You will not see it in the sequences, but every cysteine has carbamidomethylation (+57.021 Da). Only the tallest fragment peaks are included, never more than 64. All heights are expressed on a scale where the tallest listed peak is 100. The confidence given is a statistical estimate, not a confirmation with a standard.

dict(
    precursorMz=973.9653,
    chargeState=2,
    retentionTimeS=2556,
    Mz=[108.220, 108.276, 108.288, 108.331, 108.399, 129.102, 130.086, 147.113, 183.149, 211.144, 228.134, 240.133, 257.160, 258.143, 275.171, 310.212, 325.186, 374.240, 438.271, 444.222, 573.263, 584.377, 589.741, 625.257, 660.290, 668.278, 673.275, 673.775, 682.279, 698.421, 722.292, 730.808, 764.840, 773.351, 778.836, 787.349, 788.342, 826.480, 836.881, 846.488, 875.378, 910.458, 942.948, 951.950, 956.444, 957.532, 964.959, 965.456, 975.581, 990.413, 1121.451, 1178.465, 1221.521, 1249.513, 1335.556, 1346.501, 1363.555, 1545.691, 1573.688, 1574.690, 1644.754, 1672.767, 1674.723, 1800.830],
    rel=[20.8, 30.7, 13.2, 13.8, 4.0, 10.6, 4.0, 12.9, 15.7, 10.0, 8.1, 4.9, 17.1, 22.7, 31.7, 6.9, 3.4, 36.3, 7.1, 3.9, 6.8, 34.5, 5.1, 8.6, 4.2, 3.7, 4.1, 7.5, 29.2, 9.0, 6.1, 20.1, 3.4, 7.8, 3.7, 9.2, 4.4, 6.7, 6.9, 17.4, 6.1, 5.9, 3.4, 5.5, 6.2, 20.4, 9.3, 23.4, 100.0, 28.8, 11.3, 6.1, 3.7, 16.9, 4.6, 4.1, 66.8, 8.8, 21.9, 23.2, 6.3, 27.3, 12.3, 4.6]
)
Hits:
1. TRGEESSQDMGANPIVQK - confident
Mods: none | Monoisotopic mass: 1945.9164 Da | Error: -0.2 ppm | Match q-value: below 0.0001 | Neutral mass: 1945.916 Da
Marked peaks:
y_1-18 129.102
y_1-17 130.086
y_1 147.113
internal PI-28 183.149
internal PI 211.144
internal VQ 228.134
y_2-18 257.160
y_2-17 258.143
y_2 275.171
internal PIV 310.212
internal NPI 325.186
y_3 374.240
internal PIVQ 438.271
b_4 444.222
b_5 573.263
y_5 584.377
b_11^2 589.741
b_12^2 625.257
b_6 660.290
b_13-18^2 673.275
b_13-17^2 673.775
b_13^2 682.279
y_6 698.421
b_14-17^2 722.292
b_14^2 730.808
b_15-17^2 778.836
b_15^2 787.349
y_8 826.480
b_16^2 836.881
b_8 875.378
precursor-18^2 964.959
precursor-17^2 965.456
b_9 990.413
b_10 1121.451
b_11 1178.465
a_12 1221.521
b_12 1249.513
a_13 1335.556
b_13 1363.555
a_15 1545.691
b_15 1573.688
b_15 isotope 1574.690
b_16 1672.767
b_17 1800.830

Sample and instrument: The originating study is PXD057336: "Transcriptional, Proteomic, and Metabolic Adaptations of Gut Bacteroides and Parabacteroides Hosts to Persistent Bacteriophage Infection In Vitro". The study asks how gut Bacteroides and Parabacteroides hosts adapt to persistent phage infection (crAss-like and other phages), allowing phage and host to coexist. Four phage-host pairs were serially co-cultured with phage, or without phage as controls, for 5 days in FAB medium, with 4 biological replicates each. Cell pellets and culture supernatants were collected at mid-log phase on day 5 for proteomics. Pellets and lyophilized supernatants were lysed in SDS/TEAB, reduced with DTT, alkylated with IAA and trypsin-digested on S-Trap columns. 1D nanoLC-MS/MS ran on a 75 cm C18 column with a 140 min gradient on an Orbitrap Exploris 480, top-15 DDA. The proteins were cleaved with trypsin. Fragmentation by HCD; spectra measured on Orbitrap Exploris 480.